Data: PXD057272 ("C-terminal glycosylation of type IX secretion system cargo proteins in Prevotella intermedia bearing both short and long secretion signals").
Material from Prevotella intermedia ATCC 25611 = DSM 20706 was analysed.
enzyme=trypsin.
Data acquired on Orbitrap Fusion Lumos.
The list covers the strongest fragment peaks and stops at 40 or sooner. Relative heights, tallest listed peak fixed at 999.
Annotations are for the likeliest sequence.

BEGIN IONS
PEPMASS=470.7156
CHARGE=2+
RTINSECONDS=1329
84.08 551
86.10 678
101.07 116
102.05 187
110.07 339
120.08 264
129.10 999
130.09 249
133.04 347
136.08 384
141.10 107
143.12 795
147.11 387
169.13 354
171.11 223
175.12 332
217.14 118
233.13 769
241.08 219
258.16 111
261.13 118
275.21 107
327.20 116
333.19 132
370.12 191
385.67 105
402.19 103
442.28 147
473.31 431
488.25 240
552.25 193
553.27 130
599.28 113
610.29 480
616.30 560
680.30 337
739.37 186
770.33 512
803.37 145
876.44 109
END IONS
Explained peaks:
y1 +R: 175.12
y4 +TEM[+15.9949]: 552.25
y5 +Q: 680.30
b2 +M[+15.9949]I: 261.13
y2-CH4SO: 258.16
y4-CH4SO: 488.25
y5-CH4SO: 616.30
a2: 233.13
immonium L/I: 86.10
immonium Q: 101.07
immonium E: 102.05
Plausible peptides: {"M[+15.9949]IQTEM[+15.9949]R": "99%"}
Mods: oxidation on M1 and oxidation on M6
Chemical formula: C36H65N11O14S2
Monoisotopic mass: 939.4154 Da
Error: +1.3 ppm
Matched intensity: 30%
Bond coverage: 3 of 6
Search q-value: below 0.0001